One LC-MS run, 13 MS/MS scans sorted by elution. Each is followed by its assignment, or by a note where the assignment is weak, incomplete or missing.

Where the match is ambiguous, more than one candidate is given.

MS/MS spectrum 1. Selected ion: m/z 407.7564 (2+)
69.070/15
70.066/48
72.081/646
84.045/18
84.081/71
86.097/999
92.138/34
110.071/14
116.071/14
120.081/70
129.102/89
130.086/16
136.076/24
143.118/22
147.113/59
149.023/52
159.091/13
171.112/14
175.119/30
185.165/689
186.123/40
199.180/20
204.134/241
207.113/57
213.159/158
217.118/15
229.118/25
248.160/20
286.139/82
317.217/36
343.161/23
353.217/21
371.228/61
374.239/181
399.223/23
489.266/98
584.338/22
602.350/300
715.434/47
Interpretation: VIEVLGGK
Confidence: moderate, 70%
Also possible: LVLDNLK [very low, 5%]
Ion assignments for the leading candidate:
V immonium 72.081
E-18 immonium 84.045
K-17 immonium 84.081
L/I immonium 86.097
y(1)-18 129.102
y(1)-17 130.086
int LG-28 143.118
y(1) 147.113
int LG 171.112
a(2) 185.165
y(2)-18 186.123
y(2) 204.134
b(2) 213.159
int EV 229.118
y(4) 374.239
int EVLG 399.223
y(6)-18 584.338
y(6) 602.350
y(7) 715.434

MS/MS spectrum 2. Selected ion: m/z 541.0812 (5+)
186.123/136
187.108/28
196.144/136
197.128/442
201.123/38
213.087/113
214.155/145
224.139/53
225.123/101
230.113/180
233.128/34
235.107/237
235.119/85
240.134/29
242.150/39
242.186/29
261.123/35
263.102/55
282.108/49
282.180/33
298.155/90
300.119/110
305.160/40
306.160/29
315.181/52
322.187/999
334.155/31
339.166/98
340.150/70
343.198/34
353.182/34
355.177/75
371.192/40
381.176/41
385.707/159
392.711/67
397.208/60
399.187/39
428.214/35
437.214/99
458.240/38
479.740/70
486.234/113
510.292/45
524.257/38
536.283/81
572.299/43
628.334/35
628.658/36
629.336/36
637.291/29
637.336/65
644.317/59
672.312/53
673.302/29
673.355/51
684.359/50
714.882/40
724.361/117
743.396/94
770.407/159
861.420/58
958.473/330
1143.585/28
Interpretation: unassigned

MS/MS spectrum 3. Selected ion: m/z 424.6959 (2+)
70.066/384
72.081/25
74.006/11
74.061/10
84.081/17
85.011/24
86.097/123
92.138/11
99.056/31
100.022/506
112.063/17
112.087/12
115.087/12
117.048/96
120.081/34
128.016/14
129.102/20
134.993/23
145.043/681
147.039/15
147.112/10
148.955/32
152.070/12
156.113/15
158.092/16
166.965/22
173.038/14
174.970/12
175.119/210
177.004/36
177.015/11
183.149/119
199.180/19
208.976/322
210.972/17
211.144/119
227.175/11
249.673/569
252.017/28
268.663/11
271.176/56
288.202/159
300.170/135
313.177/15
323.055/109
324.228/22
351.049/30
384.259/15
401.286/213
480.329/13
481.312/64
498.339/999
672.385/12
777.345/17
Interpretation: not identified

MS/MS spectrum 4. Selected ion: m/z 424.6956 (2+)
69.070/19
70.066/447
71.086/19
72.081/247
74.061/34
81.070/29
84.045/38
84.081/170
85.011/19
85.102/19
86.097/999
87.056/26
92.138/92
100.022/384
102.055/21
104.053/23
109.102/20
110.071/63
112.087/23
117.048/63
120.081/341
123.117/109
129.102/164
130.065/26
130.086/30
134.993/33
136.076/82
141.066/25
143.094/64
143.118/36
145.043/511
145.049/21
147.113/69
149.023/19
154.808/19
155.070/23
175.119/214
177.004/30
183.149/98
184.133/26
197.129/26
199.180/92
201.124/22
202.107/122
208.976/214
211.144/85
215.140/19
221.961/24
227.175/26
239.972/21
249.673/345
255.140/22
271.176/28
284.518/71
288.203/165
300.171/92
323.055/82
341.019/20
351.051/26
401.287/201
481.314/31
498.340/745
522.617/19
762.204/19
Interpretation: unknown

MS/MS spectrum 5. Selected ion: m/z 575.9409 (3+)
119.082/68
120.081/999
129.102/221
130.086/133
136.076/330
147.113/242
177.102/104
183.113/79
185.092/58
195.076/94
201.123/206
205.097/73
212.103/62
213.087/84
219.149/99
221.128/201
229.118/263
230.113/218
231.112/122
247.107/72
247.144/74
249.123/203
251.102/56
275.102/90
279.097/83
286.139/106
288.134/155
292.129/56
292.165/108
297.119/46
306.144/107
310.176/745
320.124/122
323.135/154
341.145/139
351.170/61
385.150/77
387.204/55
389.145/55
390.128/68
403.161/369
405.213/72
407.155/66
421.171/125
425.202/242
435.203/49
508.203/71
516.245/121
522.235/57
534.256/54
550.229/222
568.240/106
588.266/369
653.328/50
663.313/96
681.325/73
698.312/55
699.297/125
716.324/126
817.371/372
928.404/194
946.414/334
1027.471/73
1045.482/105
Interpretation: INGFTFVETQYDYK selected as M+1
Confidence: high, 90%
Modifications: none | Explained intensity: 73%
Ion assignments:
F immonium 120.081
y(1)-18 129.102
y(1)-17 130.086
Y immonium 136.076
y(1) 147.113
int GF-28 177.102
int VE-28 201.123
int GF 205.097
int TQ-18 212.103
int FV-28 219.149
int FT-28 221.128
int VE 229.118
int TQ 230.113
int FT-18 231.112
int FV 247.144
int FT 249.123
int YD-28 251.102
int YD 279.097
int GFT-18 288.134
int QY 292.129
y(2)-18 292.165
int GFT 306.144
y(2) 310.176
int QYD 407.155
y(3) 425.202
int TQYD 508.203
b(5)-17 516.245
y(4) 588.266
b(6)-17 663.313
y(5)-18 698.312
y(5)-17 699.297
y(5) 716.324
y(6) 817.371
y(7)-18 928.404
y(7) 946.414
y(8)-18 1027.471
y(8) 1045.482

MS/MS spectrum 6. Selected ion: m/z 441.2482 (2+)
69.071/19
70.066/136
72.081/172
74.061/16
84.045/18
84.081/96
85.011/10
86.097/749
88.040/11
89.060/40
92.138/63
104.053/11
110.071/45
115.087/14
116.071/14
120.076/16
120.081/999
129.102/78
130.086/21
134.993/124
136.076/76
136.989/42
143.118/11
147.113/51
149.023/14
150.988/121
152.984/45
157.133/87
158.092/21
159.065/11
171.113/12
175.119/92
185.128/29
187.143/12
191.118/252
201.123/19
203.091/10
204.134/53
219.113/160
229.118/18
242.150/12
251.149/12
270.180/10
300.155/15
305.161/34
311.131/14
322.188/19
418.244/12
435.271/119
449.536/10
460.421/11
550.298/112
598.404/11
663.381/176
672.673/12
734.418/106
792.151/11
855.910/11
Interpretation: none found

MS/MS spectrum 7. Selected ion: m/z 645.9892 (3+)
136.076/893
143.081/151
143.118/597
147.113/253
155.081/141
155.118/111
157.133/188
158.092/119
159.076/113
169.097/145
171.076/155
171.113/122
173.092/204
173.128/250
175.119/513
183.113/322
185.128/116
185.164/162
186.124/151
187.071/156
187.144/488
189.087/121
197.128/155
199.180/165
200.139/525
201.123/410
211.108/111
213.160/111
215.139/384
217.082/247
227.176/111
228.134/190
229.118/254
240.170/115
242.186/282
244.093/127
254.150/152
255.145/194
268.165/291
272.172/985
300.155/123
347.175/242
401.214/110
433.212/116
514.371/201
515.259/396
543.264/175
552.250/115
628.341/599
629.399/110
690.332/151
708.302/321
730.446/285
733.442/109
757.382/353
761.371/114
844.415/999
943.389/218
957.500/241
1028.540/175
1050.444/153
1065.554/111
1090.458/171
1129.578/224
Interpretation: none found

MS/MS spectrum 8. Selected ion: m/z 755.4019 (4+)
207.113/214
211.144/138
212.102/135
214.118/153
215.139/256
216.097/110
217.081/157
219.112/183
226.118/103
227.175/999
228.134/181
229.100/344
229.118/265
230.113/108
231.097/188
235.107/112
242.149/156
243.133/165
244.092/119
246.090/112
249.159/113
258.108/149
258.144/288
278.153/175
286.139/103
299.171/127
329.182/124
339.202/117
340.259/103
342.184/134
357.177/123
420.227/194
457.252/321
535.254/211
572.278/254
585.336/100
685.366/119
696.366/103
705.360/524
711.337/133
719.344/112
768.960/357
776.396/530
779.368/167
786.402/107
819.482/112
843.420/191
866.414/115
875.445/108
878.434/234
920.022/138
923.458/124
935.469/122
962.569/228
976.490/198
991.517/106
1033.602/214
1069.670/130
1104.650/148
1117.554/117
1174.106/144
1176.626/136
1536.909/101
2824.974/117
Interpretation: no confident match

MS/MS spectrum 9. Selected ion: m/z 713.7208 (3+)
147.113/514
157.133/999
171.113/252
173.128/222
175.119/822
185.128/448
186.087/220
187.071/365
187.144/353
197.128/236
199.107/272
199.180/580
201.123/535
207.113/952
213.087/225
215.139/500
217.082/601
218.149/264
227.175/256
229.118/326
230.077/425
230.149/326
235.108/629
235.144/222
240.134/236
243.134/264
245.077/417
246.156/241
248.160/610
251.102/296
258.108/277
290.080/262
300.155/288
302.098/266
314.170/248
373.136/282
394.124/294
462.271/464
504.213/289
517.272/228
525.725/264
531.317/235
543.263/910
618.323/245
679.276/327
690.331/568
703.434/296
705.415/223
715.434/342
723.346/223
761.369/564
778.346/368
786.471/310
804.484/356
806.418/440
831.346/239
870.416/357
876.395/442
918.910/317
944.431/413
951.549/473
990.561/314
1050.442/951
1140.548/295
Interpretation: no confident match
A peptide near this m/z would explain some peaks: TDEEARELLTLFNM[Oxidation]PFAK (3+), giving y(1) 147.113, b(2) 217.082, y(2) 218.149, y(4) 462.271, y(6) 723.346, b(7) 831.346, y(7) 870.416, b(8) 944.431

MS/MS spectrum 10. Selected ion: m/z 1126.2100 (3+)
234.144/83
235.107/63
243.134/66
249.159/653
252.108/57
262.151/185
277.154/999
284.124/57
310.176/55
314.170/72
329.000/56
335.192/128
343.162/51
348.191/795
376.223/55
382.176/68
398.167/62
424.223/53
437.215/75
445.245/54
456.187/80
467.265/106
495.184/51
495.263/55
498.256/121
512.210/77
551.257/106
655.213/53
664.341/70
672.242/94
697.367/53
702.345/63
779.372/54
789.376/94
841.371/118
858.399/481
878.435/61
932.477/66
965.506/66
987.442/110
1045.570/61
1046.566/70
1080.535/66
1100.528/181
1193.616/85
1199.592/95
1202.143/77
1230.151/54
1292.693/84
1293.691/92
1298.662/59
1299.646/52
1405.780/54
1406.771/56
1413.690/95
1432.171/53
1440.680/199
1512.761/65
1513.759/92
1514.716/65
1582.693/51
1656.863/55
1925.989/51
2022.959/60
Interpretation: unassigned

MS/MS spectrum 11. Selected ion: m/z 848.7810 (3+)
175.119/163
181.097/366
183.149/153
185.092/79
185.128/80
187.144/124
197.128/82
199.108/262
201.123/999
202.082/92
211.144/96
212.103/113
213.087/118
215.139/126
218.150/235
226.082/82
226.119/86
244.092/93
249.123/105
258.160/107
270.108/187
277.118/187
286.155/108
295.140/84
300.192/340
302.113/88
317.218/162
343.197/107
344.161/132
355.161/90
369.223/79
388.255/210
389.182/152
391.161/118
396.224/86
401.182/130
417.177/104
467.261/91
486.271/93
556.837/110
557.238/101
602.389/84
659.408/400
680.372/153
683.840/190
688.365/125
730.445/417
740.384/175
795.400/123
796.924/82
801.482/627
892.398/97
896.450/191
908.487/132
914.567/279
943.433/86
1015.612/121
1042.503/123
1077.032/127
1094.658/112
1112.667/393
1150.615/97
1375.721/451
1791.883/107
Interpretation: no confident match

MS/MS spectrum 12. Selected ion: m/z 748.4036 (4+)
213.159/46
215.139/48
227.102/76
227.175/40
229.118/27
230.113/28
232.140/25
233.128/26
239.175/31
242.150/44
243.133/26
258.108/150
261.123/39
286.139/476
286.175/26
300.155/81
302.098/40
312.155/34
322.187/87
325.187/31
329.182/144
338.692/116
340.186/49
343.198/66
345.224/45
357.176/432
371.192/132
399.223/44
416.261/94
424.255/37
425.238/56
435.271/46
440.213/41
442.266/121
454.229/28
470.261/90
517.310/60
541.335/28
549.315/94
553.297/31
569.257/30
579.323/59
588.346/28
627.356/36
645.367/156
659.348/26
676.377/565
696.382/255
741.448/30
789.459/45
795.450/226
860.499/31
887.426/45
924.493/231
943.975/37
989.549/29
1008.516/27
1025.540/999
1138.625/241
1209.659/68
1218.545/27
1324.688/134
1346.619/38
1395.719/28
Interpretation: no reliable match

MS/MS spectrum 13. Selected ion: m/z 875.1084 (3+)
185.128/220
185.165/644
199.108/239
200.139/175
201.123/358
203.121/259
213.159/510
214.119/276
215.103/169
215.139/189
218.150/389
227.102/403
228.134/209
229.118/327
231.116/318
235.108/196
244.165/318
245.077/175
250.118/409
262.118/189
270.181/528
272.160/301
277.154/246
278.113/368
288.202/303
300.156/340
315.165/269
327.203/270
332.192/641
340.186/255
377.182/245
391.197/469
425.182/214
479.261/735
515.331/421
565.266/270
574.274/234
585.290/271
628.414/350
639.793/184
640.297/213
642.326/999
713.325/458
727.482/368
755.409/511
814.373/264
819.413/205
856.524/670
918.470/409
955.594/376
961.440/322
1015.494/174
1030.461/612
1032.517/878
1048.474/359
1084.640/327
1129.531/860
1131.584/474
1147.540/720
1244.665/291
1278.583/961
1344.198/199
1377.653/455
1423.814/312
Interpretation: unidentified
A peptide near this m/z would explain some peaks: ALAM[Oxidation]KPELLLFDEPTSALDPELEVEVLNIIR (4+), giving b(2) 185.128, y(2) 288.202, y(4) 515.331, y(5) 628.414, y(6) 727.482, y(7) 856.524, y(8) 955.594, y(9) 1084.640, y(12) 1423.814

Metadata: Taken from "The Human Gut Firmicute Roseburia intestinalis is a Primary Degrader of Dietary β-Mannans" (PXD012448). organism=Roseburia intestinalis L1-82. Enzyme: trypsin. Tandem mass spectra were obtained on Q Exactive by means of HCD fragmentation.